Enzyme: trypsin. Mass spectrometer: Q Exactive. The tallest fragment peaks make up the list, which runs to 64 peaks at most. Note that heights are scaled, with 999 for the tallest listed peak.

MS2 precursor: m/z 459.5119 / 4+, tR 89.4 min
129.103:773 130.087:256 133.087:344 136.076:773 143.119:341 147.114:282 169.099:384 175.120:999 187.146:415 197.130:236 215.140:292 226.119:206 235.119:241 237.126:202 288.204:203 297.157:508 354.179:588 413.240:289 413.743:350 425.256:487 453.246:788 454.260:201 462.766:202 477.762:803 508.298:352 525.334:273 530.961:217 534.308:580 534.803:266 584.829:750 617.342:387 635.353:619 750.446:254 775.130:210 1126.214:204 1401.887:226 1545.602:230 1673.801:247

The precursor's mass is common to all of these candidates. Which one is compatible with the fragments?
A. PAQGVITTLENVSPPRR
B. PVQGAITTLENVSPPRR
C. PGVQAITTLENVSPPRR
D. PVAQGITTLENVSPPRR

A; PAQGVITTLENVSPPRR. Matches among the b and y ions: 11 for A, 9 for B, 8 for C and 9 for D.

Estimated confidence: confident, 99%
Assignments: 175.120: y1, 525.334: y4, 413.240: y7++, 477.762: y8++, 534.308: y9++, 584.829: y10++, 635.353: y11++, 169.099: b2, 297.157: b3, 354.179: b4, 453.246: b5, 508.298: y4-NH3, 425.256: a5, 187.146: internal-IT-CO, 197.130: internal-IT-H2O, 215.140: internal-IT